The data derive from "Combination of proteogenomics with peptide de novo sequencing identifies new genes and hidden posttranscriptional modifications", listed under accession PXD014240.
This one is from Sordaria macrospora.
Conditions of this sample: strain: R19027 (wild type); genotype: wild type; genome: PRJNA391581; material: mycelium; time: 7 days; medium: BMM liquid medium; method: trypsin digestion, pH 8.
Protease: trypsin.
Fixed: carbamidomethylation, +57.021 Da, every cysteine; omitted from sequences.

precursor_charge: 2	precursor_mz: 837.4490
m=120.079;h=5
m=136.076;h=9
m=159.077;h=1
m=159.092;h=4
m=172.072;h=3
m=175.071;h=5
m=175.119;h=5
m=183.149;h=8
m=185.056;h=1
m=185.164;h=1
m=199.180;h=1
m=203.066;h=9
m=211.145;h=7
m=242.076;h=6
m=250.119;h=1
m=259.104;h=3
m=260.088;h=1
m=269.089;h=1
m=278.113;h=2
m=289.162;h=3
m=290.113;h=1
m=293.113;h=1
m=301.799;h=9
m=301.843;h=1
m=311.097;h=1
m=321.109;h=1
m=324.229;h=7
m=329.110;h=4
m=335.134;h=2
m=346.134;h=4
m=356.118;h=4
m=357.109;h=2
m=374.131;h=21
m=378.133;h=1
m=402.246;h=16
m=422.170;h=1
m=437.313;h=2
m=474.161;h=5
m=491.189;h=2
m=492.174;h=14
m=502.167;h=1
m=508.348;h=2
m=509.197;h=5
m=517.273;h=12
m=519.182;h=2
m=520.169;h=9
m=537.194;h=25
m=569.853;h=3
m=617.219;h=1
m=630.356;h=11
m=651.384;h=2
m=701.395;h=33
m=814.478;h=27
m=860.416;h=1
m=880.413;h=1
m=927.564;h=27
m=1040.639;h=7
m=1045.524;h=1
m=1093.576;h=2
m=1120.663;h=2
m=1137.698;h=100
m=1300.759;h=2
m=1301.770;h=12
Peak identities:
175.12: y1
289.16: y2
402.25: y3
517.27: y4
630.36: y5
701.40: y6
814.48: y7
927.56: y8
1040.64: y9
1137.70: y10
1300.76: y11
203.07: b2
260.09: b3
374.13: b4
537.19: b5
860.42: b8
1120.66: y10-NH3
185.06: b2-H2O
242.08: b3-H2O
356.12: b4-H2O
519.18: b5-H2O
520.17: b5-NH3
617.22: b6-NH3
175.07: a2
346.13: a4
509.20: a5
172.07: int(GN)
183.15: int(PI-CO)
211.15: int(PI)
250.12: int(NY-CO)
259.10: int(SGN)
278.11: int(NY)
324.23: int(PIL)
335.13: int(GNY)
422.17: int(SGNY)
437.31: int(PILL)
508.35: int(PILLA)
136.08: imm Y
ID: DSGNYPILLALDINR - 0.99
Modified residues: none; Monoisotopic mass: 1672.8784 Da; Precursor error: +3.0 ppm; Intensity explained: 83%; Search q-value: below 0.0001; Taxon: Sordaria macrospora; Precursor neutral mass: 1672.883 Da